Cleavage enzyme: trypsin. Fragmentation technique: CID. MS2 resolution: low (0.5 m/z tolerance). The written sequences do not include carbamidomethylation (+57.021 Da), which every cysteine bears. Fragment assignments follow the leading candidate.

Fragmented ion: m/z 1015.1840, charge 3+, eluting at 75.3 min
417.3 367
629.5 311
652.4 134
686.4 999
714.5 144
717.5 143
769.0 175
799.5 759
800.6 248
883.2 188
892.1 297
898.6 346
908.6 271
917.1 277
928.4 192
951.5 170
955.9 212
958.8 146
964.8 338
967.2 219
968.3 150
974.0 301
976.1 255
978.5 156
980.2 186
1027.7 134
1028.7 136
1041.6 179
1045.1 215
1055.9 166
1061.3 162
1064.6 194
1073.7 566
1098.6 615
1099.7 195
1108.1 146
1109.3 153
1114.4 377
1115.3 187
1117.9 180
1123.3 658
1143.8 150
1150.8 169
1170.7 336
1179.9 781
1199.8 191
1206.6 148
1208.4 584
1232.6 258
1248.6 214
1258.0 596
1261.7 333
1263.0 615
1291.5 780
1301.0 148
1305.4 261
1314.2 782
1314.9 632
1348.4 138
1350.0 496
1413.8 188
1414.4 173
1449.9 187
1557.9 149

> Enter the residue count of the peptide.
Number of residues: 29.

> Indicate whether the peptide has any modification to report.
The answer is no.

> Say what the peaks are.
y4 417.3, y6 629.5, y7 686.4, y8 799.5, y9 898.6, y10 1027.7, y11 1098.6, y12 1261.7, y18++ 955.9, y24++ 1263.0, y25++ 1291.5, b17++ 892.1, b18++ 974.0, b20++ 1073.7, b21++ 1123.3, b22++ 1179.9, b23++ 1208.4, b24++ 1258.0, b25++ 1314.2, b26++ 1350.0, b27++ 1413.8, b15-H2O++ 769.0, b20-H2O++ 1064.6, b22-H2O++ 1170.7, b24-H2O++ 1248.6, b25-H2O++ 1305.4, y8 iso1 800.6, y11 iso1 1099.7

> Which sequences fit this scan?
#1 EGYLGPNTGNMHIVADLYAEVIGVLAQAK, very strong, 99%

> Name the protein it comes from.
Protein furry homolog (Fry, E9Q8I9, Mus musculus), residues 211 to 239 (not unique: other genes encoding it, 2).

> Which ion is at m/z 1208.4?
mz=1208.4; ion=b23++; description=the first 23 residues (EGYLGPNTGNMHIVADLYAEVIG), charge 2+